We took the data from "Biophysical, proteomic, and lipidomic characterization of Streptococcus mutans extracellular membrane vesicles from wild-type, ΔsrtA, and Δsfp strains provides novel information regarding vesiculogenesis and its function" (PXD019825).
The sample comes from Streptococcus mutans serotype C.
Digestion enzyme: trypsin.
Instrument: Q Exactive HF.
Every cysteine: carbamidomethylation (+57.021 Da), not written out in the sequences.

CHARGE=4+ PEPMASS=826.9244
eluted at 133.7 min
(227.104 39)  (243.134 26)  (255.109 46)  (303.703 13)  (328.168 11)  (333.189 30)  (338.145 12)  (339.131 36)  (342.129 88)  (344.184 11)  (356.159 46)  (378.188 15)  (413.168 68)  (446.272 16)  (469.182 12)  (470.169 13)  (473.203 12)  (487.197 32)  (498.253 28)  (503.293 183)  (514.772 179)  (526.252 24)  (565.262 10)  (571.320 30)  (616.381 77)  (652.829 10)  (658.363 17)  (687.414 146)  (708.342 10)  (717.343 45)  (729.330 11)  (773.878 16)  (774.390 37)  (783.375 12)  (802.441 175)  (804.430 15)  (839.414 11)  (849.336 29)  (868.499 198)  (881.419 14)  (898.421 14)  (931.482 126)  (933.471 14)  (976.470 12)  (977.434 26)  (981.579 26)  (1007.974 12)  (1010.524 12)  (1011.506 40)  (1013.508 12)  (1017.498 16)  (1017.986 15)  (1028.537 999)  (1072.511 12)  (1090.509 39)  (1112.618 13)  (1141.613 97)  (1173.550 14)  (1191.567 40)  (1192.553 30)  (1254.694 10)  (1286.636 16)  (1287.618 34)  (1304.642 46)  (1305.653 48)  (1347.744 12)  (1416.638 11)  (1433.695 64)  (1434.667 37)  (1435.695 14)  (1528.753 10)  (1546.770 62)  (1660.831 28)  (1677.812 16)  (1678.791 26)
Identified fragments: {"internal PE": 227.104, "internal IE": 243.134, "y3": 333.189, "internal PED": 342.129, "internal TIE": 344.184, "internal PEDA": 413.168, "y4": 446.272, "b5": 473.203, "y5": 503.293, "y10 2+": 514.772, "internal PEDAL": 526.252, "y11 2+": 571.320, "y6": 616.381, "b12 2+": 652.829, "y7": 687.414, "b13-H2O 2+": 708.342, "b13 2+": 717.343, "b14 2+": 773.878, "y8": 802.441, "b15 2+": 839.414, "b8": 849.336, "b16-NH3 2+": 881.419, "y9": 931.482, "b9": 977.434, "y10-H2O": 1010.524, "y10-NH3": 1011.506, "y10": 1028.537, "b10-H2O": 1072.511, "b10": 1090.509, "y11": 1141.613, "b11-H2O": 1173.550, "b11": 1191.567, "y12": 1254.694, "b12-H2O": 1286.636, "b12-NH3": 1287.618, "b12": 1304.642, "b12 13C": 1305.653, "b13": 1433.695, "b14-H2O": 1528.753, "b14": 1546.770, "b15": 1677.812}
Potential peptides:
1) VGSNDNFDKLTIEIMTNGTIIPEDALGLSAR 99%
Chemical formula: C142H234N38O50S
Calculated monoisotopic mass: 3303.6657 Da
Share of listed intensity explained: 77%
Backbone bonds with an ion: 19 of 30
Neutral mass: 3303.668 Da
Order taken from the database: V1-D5, N6-D8, T16-T19, S29-R31